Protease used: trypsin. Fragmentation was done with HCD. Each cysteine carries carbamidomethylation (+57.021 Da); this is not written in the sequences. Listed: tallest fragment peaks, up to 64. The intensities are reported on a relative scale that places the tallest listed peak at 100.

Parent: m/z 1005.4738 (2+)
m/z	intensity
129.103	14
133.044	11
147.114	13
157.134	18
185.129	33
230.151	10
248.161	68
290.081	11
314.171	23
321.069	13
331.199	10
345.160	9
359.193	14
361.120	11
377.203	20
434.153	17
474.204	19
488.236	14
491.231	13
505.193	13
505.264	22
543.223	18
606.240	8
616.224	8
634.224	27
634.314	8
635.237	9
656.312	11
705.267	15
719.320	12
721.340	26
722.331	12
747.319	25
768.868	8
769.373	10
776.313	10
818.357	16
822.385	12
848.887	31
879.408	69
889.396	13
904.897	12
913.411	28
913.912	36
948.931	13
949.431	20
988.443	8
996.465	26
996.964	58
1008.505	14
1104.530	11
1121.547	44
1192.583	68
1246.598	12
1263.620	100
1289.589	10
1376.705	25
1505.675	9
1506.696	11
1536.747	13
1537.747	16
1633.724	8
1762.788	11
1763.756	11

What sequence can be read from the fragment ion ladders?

Converting the precursor at m/z 1005.4738 (2+) to neutral mass gives 2008.933 Da.

y series read C-terminus first; origin at water plus a proton (19.018):
y1 147.114: +128.096 = K
y2 248.161: +101.047 = T
y3 377.203: +129.042 = E
y4 505.264: +128.061 = Q
y5 634.314: +129.050 = E
y6 721.340: +87.026 = S
y7 822.385: +101.045 = T
y8 879.408: +57.023 = G
y10 1121.547: +242.139 = a mass that would fit E + L/I, or K + N
y11 1192.583: +71.036 = A
y12 1263.620: +71.037 = A
y13 1376.705: +113.085 = L/I
y14 1536.747: +160.042 = C(+57.02)
Interval from the last y ion to the full peptide (MH+): 473.19 = a stretch of undetermined residues

The b-ion series, read from the N-terminus, with a start of 1.007 (one proton):
b2 185.129: +184.122 = a mass that would fit A + L/I
b3 314.171: +129.042 = E
b4 474.204: +160.033 = C(+57.02)
b6 747.319: +273.115 = a mass that would fit C(+57.02) + L/I, or S + W
b7 818.357: +71.038 = A
b8 889.396: +71.039 = A
b? 1289.589: +400.193 = a stretch of undetermined residues
b? 1505.675: +216.086 = a mass that would fit D + T, or E + S
b? 1633.724: +128.049 = Q
Between the last b ion and the whole peptide (MH+ - H2O): 358.21 = a stretch of undetermined residues

Putting the steps together: [184.122]ECCLAA[242.139]GTSEQETK. This is not a full sequence. L stands for leucine or isoleucine, which have the same mass.

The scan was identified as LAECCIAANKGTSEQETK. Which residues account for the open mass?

184.122: LA, 184.121 by calculation
242.139: NK, 242.138 by calculation
Whole peptide: calculated 2008.919 Da, measured 2008.933.

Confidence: 0.99
Marked peaks: y1-H2O (129.103) | imm. C(cam) (133.044) | y1 (147.114) | a2 (157.134) | b2 (185.129) | y2-H2O (230.151) | y2 (248.161) | int. EC (290.081) | b3 (314.171) | int. CC (321.069) | int. CIA (345.160) | y3-H2O (359.193) | int. AEC (361.120) | y3 (377.203) | int. CCI (434.153) | b4 (474.204) | y4-NH3 (488.236) | int. CCIA (505.193) | y4 (505.264) | b5-H2O (616.224) | y5 (634.314) | a6 (719.320) | y6 (721.340) | b6 (747.319) | y14 2+ (768.868) | y14 2+ M+1 (769.373) | b7 (818.357) | y7 (822.385) | y15 2+ (848.887) | y8 (879.408) | b8 (889.396) | y16-NH3 2+ (904.897) | y16 2+ (913.411) | y16 2+ M+1 (913.912) | y17 2+ (948.931) | y17 2+ M+1 (949.431) | precursor-H2O 2+ (996.465) | precursor-NH3 2+ (996.964) | y10-NH3 (1104.530) | y10 (1121.547) | y11 (1192.583) | y12-NH3 (1246.598) | y12 (1263.620) | b12 (1289.589) | y13 (1376.705) | b14 (1505.675) | y14 (1536.747) | y14 M+1 (1537.747) | b15 (1633.724) | b16 (1762.788)